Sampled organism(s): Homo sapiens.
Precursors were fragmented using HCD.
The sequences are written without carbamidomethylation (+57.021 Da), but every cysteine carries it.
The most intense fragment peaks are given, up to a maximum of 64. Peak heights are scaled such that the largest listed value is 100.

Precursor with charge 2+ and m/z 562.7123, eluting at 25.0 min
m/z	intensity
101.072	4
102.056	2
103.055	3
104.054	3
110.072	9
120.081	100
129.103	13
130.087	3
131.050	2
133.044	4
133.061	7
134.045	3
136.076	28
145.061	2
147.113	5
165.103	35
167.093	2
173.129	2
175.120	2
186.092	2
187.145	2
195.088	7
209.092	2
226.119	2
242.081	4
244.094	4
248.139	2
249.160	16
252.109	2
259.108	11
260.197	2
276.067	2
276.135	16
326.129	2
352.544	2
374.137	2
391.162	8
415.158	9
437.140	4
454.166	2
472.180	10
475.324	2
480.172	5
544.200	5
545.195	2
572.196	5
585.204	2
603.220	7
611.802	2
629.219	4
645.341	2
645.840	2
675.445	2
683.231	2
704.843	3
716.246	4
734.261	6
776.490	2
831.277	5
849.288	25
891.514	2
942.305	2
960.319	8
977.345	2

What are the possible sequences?
#1 FQDMMGHGSD: confident

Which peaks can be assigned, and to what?
134.045 y_1+, 415.158 y_4+, 472.180 y_5+, 603.220 y_6+, 734.261 y_7+, 849.288 y_8+, 977.345 y_9+, 276.135 b_2+, 391.162 b_3+, 454.166 y_5-H2O+, 585.204 y_6-H2O+, 716.246 y_7-H2O+, 831.277 y_8-H2O+, 960.319 y_9-NH3+, 480.172 y_9-H2O++, 259.108 b_2-NH3+, 374.137 b_3-NH3+, 248.139 a_2+, 145.061 int GS, 167.093 int GH-CO, 195.088 int GH, 244.094 int QD, 252.109 int GHG, 326.129 int MGH, 101.072 Q immonium, 104.054 M immonium, 110.072 H immonium, 120.081 F immonium

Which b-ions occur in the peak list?
b2 and b3.

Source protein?
X-ray repair cross-complementing protein 6 (XRCC6, P12956), residues 131 to 140.